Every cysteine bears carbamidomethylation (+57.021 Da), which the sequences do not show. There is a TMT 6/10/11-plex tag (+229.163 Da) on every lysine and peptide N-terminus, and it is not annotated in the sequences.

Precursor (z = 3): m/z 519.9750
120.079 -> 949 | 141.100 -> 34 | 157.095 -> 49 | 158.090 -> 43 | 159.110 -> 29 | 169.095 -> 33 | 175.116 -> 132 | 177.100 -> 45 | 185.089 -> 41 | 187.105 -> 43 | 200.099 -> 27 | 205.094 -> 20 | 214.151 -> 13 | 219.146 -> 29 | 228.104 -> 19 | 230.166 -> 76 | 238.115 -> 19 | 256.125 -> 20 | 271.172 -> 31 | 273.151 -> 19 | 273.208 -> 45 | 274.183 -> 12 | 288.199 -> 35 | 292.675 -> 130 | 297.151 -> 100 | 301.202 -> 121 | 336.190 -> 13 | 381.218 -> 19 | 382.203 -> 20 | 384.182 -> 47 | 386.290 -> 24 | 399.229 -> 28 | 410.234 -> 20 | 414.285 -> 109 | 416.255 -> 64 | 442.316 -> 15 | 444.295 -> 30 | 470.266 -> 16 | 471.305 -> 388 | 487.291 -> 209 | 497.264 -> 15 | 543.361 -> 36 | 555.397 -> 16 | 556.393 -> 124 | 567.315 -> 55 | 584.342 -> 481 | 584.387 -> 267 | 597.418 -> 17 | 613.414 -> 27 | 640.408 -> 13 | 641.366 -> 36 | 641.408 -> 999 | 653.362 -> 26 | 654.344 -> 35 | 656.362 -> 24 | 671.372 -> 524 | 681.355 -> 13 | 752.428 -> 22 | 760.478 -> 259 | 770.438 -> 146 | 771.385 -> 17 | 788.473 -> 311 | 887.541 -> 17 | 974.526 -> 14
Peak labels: 120.079 immonium F | 141.100 int. PA-CO | 157.095 int. SP-CO | 158.090 y1-NH3 | 159.110 int. VS-CO | 169.095 int. PA | 175.116 y1 | 177.100 int. GF-CO | 185.089 int. SP | 187.105 int. VS | 200.099 int. AQ | 205.094 int. GF | 230.166 tag ion | 238.115 int. SPA-H2O | 256.125 int. SPA | 271.172 y2-NH3 | 273.208 a1 | 288.199 y2 | 292.675 y5++ | 297.151 int. PAQ | 301.202 b1 | 336.190 y6++ | 384.182 int. SPAQ | 386.290 a2 | 399.229 y3-NH3 | 410.234 int. PAQL | 414.285 b2 | 416.255 y3 | 470.266 y4-NH3 | 471.305 b3 | 487.291 y4 | 556.393 a4 | 567.315 y5-NH3 | 584.342 y5 | 584.387 b4 | 613.414 a5 | 641.408 b5 | 653.362 y6-H2O | 654.344 y6-NH3 | 671.372 y6 | 752.428 y7-H2O | 760.478 a6 | 770.438 y7 | 788.473 b6 | 887.541 b7 | 974.526 y9
Interpretation: ALGLGFVSPAQLR
Confidence in the match: very high, 99%
Modifications: only the fixed ones | Chemical formula: C69[13C]4H121N18[15N]O18 | Calculated mass: 1556.9242 Da | Precursor mass error: -13.5 ppm | Intensity explained: 95% | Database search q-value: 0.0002 | Protein: ATP synthase mitochondrial F1 complex assembly factor 1 (Atpaf1, Q811I0) | Residues: 32-44 | Protein's organism: Mus musculus | Neutral mass: 1556.903 Da | Order taken from the database: none

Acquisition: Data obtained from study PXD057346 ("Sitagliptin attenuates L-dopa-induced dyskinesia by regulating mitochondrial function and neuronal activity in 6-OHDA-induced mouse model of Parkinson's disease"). The sample was taken from Mus musculus. Sample conditions: run type: fraction series; material: striatum; mixed conditions: vehicle + L-dopa and sitagliptin + L-dopa; fraction: fraction 05. Proteins were cut into peptides with trypsin. Instrument used: Orbitrap Exploris 240. Fragmentation used: HCD.